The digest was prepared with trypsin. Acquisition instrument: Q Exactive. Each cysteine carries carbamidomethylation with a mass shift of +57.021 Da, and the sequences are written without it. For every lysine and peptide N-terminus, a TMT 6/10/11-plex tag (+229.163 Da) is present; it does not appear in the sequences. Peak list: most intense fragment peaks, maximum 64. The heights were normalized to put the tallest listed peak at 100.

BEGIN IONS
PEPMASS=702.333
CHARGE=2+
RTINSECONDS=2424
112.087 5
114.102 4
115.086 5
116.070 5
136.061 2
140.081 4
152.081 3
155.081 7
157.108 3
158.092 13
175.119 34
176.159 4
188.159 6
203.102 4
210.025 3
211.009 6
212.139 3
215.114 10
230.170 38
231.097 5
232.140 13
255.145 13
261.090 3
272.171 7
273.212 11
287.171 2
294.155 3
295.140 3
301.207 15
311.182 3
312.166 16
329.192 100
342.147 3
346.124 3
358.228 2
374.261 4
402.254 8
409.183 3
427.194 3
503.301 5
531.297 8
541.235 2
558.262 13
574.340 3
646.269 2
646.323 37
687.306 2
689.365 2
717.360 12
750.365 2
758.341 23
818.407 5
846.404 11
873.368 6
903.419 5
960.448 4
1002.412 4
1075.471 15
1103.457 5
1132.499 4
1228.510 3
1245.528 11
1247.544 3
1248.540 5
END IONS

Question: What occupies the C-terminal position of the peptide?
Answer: Residue: arginine (R).

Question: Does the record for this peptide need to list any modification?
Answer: Negative.

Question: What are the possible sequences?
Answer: ATEDAEGGDGPR
Chance of being right: 99%
Other candidates: none in contention

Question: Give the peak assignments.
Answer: 112.087 -> immonium R-NH3 | 155.081 -> int(GP) | 157.108 -> y1-H2O | 158.092 -> y1-NH3 | 175.119 -> y1 | 203.102 -> int(TE-CO) | 230.170 -> tag ion | 231.097 -> int(TE) | 255.145 -> y2-NH3 | 272.171 -> y2 | 273.212 -> a1 | 301.207 -> b1 | 311.182 -> y3-H2O | 312.166 -> y3-NH3 | 329.192 -> y3 | 346.124 -> int(TED) | 374.261 -> a2 | 402.254 -> b2 | 427.194 -> y4-NH3 | 503.301 -> a3 | 531.297 -> b3 | 541.235 -> y6-NH3 | 558.262 -> y6 | 646.323 -> b4 | 687.306 -> y7 | 689.365 -> a5 | 717.360 -> b5 | 758.341 -> y8 | 818.407 -> a6 | 846.404 -> b6 | 873.368 -> y9 | 903.419 -> b7 | 960.448 -> b8 | 1002.412 -> y10 | 1075.471 -> b9 | 1103.457 -> y11 | 1132.499 -> b10

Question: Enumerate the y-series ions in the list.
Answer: y1, y2, y3, y6, y7, y8, y9, y10 and y11.

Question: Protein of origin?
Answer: Arginine/serine-rich protein PNISR (PNISR, Q8TF01), residues 270 to 281.

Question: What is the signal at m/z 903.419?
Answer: The m/z 903.419 peak is b7, meaning the first 7 residues (ATEDAEG), charge 1+.

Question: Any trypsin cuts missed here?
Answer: There are none.